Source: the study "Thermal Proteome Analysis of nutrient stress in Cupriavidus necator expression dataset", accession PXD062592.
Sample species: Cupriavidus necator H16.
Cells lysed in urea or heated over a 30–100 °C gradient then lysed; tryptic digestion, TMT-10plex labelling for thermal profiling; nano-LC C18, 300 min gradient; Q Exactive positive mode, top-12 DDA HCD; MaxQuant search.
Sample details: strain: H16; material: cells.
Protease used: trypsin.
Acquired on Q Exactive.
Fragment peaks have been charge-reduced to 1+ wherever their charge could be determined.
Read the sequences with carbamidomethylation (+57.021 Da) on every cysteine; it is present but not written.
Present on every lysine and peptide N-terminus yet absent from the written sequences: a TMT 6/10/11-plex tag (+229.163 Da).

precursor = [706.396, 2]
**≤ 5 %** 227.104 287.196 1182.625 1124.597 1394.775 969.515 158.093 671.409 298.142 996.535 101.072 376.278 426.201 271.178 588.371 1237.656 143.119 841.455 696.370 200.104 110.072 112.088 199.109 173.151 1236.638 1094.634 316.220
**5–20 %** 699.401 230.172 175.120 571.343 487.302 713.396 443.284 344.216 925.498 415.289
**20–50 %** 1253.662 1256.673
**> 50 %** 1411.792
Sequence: GGVQQPEAQLR 0.99
Modifications: only the fixed ones; Molecular formula: C57[13C]4H103N18[15N]O19; Calculated monoisotopic mass: 1410.7782 Da; Intensity explained: 75%; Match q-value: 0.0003
Annotated peaks:
  175.120 y1
  487.302 y4
  713.396 y6
  841.455 y7
  969.515 y8
  287.196 b1
  344.216 b2
  443.284 b3
  571.343 b4
  699.401 b5
  925.498 b7
  996.535 b8
  1124.597 b9
  158.093 y1-NH3
  271.178 y2-NH3
  696.370 y6-NH3
  316.220 a2
  415.289 a3
  671.409 a5
  1411.792 parent
  298.142 PEA internal
  426.201 QPEA internal
  101.072 imm. Q
  112.088 imm. R-NH3
  230.172 cleaved tag